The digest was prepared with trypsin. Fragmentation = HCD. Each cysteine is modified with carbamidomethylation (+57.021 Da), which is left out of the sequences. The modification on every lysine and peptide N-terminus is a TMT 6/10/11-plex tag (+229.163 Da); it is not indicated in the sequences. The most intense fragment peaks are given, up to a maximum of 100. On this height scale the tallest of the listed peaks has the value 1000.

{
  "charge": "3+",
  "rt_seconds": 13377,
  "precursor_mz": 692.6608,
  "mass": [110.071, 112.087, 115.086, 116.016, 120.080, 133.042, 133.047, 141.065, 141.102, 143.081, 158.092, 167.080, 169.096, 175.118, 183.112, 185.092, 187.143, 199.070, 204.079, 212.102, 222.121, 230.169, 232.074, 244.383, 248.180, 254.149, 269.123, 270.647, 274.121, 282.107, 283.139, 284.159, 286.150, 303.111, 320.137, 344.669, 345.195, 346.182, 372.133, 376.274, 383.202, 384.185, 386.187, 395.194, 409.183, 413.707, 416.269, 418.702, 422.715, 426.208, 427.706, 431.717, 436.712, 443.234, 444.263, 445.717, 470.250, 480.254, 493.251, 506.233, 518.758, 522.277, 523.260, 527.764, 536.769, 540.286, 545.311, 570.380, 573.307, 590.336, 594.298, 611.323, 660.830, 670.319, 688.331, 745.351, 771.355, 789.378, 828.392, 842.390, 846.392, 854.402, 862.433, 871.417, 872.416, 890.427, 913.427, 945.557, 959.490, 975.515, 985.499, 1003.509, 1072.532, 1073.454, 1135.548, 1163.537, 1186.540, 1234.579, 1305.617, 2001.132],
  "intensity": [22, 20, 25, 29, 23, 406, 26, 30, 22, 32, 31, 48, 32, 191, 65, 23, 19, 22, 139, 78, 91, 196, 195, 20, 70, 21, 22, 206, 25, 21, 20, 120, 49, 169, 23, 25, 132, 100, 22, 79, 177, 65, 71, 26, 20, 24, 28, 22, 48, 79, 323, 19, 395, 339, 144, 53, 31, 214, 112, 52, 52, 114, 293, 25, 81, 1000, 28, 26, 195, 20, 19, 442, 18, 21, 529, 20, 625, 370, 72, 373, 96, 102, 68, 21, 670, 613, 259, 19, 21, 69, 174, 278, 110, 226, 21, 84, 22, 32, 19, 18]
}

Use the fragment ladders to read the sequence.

Given a precursor m/z of 692.6608 and a charge of 3+, the neutral mass equals 2074.961 Da.

Take water plus a proton (19.018) as the start and read the y series from the C-terminus:
y1 175.118: +156.100 = R
y ion 346.182: +171.064 = possibly G + N (order not shown)
y ion 443.234: +97.052 = P
y ion 540.286: +97.052 = P
y ion 611.323: +71.037 = A
y ion 771.355: +160.032 = C(+57.02)
y ion 842.390: +71.035 = A
y ion 913.427: +71.037 = A
y ion 1073.454: +160.027 = C(+57.02)
y ion 1186.540: +113.086 = L/I
From the final y ion to the whole peptide (MH+): 889.43 = an unresolved gap

b ladder (N-terminus first), start = proton (1.007):
b1 345.195: +344.188 = D with the terminal +229.16
b2 444.263: +99.068 = V
b3 573.307: +129.044 = E
b4 688.331: +115.024 = D
b5 789.378: +101.047 = T
b6 890.427: +101.049 = T
b7 1003.509: +113.082 = L/I
b8 1163.537: +160.028 = C(+57.02)
b9 1234.579: +71.042 = A
b10 1305.617: +71.038 = A

Result: DVEDTTLCAACAPP(171.064 Da)R, incomplete where a mass is shown. Mass does not tell L from I, so L stands for either.

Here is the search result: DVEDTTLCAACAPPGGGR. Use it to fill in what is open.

171.064: GGG, 171.064 by calculation
Its calculated mass is 2074.961 Da, and the precursor gives 2074.961.

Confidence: 99%
Assigned peaks: {"y1": 175.118, "y4": 346.182, "y5": 443.234, "y5 2+": 222.121, "y6": 540.286, "y6 2+": 270.647, "y7": 611.323, "y8": 771.355, "y9": 842.390, "y10": 913.427, "y11": 1073.454, "y12": 1186.540, "b1": 345.195, "b2": 444.263, "b3": 573.307, "b4": 688.331, "b5": 789.378, "b6": 890.427, "b7": 1003.509, "b8": 1163.537, "b9": 1234.579, "b10": 1305.617, "y1-NH3": 158.092, "y5-NH3": 426.208, "y6-NH3": 523.260, "y7-NH3": 594.298, "b4-H2O": 670.319, "b6-H2O": 872.416, "b7-H2O": 985.499, "a2": 416.269, "a3": 545.311, "a6": 862.433, "a7": 975.515, "a8": 1135.548, "internal AA-CO": 115.086, "internal AP-CO": 141.102, "internal AA": 143.081, "internal AP": 169.096, "internal CA-CO": 204.079, "internal PGG": 212.102, "internal CA": 232.074, "internal PGGG": 269.123, "internal LC": 274.121, "internal CAA": 303.111, "Imm-R-NH3": 112.087, "Imm-C(cam)": 133.042, "tag ion": 230.169}